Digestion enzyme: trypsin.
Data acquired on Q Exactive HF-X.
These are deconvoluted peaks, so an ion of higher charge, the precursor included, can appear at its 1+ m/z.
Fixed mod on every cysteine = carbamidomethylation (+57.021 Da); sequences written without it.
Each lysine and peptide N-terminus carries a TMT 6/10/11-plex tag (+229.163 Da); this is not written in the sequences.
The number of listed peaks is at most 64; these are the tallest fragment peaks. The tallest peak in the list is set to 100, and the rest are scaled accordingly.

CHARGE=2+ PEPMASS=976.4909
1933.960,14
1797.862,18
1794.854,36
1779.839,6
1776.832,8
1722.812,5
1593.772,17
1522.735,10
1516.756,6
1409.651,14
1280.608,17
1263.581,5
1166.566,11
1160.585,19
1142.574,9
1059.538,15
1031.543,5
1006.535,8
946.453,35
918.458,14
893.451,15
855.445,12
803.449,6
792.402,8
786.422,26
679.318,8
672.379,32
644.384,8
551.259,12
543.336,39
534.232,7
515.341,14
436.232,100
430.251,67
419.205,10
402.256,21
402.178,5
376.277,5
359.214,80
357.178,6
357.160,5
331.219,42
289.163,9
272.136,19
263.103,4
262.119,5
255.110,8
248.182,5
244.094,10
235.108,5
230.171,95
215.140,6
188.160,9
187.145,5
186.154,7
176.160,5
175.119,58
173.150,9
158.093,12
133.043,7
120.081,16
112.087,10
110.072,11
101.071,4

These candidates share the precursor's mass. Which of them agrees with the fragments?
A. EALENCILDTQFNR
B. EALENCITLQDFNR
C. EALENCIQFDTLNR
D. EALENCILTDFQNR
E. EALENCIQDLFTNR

B, that is, EALENCITLQDFNR. Matching b and y ions: 18 for A, 22 for B, 16 for C, 17 for D and 16 for E.

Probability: 99%
Peak labels: y1 at 175.119; y2 at 289.163; y3 at 436.232; y4 at 551.259; y5 at 679.318; y6 at 792.402; y7 at 893.451; y8 at 1006.535; y9 at 1166.566; y10 at 1280.608; y11 at 1409.651; y12 at 1522.735; y13 at 1593.772; b1 at 359.214; b2 at 430.251; b3 at 543.336; b4 at 672.379; b5 at 786.422; b6 at 946.453; b7 at 1059.538; b8 at 1160.585; b11 at 1516.756; y1-NH3 at 158.093; y2-NH3 at 272.136; y3-NH3 at 419.205; y4-NH3 at 534.232; y10-NH3 at 1263.581; b8-H2O at 1142.574; a1 at 331.219; a2 at 402.256; a3 at 515.341; a4 at 644.384; a6 at 918.458; a7 at 1031.543; internal IT-CO at 187.145; internal IT at 215.140; internal DF-CO at 235.108; internal EN at 244.094; internal FN at 262.119; internal DF at 263.103; internal LEN at 357.178; imm Q at 101.071; imm R-NH3 at 112.087; imm F at 120.081; imm C(cam) at 133.043; whole tag at 230.171